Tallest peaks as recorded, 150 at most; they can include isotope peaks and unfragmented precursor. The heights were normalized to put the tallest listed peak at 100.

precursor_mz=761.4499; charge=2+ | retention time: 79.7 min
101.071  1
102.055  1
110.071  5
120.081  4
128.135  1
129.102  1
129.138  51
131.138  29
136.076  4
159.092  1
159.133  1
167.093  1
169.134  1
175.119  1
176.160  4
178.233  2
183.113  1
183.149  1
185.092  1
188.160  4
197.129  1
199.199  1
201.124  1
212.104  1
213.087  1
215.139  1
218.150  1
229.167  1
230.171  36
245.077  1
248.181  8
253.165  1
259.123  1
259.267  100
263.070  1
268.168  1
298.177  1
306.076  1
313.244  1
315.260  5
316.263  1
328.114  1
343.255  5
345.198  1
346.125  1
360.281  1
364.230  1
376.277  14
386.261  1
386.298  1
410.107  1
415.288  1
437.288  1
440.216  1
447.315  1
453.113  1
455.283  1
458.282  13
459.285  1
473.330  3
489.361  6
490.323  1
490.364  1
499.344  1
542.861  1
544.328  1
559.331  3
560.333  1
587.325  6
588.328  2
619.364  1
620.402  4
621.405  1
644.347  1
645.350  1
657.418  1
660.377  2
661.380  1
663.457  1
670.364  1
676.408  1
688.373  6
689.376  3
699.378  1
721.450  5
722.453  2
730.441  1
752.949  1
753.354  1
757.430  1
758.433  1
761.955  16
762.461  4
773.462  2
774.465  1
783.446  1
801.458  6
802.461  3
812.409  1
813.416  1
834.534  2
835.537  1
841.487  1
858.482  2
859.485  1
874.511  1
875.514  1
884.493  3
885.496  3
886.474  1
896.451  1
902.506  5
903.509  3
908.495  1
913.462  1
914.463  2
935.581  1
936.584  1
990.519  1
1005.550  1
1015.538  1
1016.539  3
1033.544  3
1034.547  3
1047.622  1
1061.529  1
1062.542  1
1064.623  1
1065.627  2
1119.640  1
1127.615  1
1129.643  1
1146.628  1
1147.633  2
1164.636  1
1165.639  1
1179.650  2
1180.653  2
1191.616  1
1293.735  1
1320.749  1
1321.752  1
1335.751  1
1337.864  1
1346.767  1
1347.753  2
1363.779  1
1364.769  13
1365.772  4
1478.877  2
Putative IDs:
1) (+229.16)-LDETLTMLK(+229.16), very high, 99%
Monoisotopic mass: 1520.8890 Da; Precursor error: -2.4 ppm; Matched intensity: 51%; Backbone bonds with an ion: 8 of 8; Protein's organism: Bacillus subtilis; Measured neutral mass: 1520.885 Da
What each peak is: 102.055 [imm(E)]; 128.135 [tag reporter]; 129.138 [tag reporter]; 131.138 [tag reporter]; 230.171 [intact tag]; 315.260 [a1]; 316.263 [a1 iso1]; 328.114 [internal DET-H2O]; 343.255 [b1]; 346.125 [internal DET]; 376.277 [y1]; 458.282 [b2]; 459.285 [b2 iso1]; 489.361 [y2]; 490.364 [y2 iso1]; 559.331 [a3]; 560.333 [a3 iso1]; 587.325 [b3]; 588.328 [b3 iso1]; 620.402 [y3]; 621.405 [y3 iso1]; 660.377 [a4]; 661.380 [a4 iso1]; 670.364 [b4-H2O]; 688.373 [b4]; 689.376 [b4 iso1]; 721.450 [y4]; 722.453 [y4 iso1]; 773.462 [a5]; 774.465 [a5 iso1]; 783.446 [b5-H2O]; 801.458 [b5]; 802.461 [b5 iso1]; 834.534 [y5]; 835.537 [y5 iso1]; 874.511 [a6]; 875.514 [a6 iso1]; 884.493 [b6-H2O]; 885.496 [b6-H2O iso1]; 902.506 [b6]; 903.509 [b6 iso1]; 935.581 [y6]; 936.584 [y6 iso1]; 1005.550 [a7]; 1015.538 [b7-H2O]; 1033.544 [b7]; 1034.547 [b7 iso1]; 1064.623 [y7]; 1146.628 [b8]; 1179.650 [y8]; 1180.653 [y8 iso1]

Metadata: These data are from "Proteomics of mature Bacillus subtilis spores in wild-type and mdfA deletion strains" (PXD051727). The analysed material came from Bacillus subtilis PY79. Sample conditions: strain: PY79; material: mature spores; extract: high pH reversed-phase peptide fraction; fraction: 5. Enzyme used for proteolysis: trypsin. The instrument used was Orbitrap Fusion.